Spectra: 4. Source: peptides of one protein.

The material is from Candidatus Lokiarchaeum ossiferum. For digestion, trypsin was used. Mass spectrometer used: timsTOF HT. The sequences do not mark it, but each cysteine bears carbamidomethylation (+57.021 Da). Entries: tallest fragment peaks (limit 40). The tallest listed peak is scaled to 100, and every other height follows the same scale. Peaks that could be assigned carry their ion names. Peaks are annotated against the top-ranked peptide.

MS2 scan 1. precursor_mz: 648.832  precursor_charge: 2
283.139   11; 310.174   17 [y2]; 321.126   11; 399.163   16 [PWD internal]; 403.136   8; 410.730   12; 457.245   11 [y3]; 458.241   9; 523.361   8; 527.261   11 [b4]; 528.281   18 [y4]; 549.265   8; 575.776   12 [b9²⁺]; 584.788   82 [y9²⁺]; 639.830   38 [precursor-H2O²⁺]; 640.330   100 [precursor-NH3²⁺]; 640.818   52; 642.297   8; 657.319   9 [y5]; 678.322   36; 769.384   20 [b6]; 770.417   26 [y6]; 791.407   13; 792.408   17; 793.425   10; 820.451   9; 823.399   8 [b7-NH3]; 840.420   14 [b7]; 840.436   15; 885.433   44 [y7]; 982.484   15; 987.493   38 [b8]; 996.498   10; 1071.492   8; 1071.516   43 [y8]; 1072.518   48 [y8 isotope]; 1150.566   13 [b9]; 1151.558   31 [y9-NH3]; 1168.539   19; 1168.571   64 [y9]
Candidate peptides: {"KPWDIEAFYK": "99%"}

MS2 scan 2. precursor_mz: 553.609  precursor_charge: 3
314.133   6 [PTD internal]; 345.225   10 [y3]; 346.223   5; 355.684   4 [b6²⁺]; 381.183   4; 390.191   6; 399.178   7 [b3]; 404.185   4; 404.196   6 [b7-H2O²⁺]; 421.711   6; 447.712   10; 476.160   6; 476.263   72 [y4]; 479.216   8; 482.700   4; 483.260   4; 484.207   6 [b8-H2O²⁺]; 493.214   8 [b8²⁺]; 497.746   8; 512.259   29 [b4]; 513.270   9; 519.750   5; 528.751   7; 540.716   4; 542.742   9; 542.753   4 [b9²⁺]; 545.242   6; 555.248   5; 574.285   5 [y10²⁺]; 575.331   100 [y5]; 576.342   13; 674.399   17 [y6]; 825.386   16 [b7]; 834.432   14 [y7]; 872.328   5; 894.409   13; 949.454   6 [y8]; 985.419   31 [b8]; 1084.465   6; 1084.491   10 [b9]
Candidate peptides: {"FNHIPTDCVVMGIR": "99%"}

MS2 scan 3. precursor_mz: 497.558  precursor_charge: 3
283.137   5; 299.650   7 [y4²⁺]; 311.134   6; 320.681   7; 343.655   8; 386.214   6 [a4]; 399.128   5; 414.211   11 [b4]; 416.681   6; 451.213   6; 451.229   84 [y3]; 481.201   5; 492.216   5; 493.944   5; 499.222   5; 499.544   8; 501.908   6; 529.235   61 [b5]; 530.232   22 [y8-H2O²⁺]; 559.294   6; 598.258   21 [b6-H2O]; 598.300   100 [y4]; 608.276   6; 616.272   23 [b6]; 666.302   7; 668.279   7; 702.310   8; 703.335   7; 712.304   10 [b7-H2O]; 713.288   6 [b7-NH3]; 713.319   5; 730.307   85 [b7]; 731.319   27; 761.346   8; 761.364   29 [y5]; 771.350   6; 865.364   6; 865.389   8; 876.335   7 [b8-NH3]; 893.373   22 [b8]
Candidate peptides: {"REGADSNYFFER": "99%"}

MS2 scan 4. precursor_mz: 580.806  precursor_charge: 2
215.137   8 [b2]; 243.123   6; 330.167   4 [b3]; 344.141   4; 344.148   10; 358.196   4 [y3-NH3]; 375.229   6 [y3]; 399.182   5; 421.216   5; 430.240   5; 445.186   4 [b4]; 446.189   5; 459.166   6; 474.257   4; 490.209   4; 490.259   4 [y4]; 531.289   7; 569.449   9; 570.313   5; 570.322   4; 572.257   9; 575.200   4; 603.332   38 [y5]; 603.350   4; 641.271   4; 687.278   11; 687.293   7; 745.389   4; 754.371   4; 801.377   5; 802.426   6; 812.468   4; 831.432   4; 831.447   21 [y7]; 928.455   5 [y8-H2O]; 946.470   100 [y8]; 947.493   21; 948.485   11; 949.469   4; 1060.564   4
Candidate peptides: {"TIDDILDDLK": "99%"}

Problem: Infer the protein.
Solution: Glutamyl-tRNA(Gln) amidotransferase subunit E (gatE, A0ABY6HRA0).

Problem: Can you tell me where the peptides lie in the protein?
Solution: FNHIPTDCVVMGIR (302-315), REGADSNYFFER (367-378), KPWDIEAFYK (478-487), TIDDILDDLK (580-589).

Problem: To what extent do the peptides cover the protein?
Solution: A total of 46 of 664 residues (7%).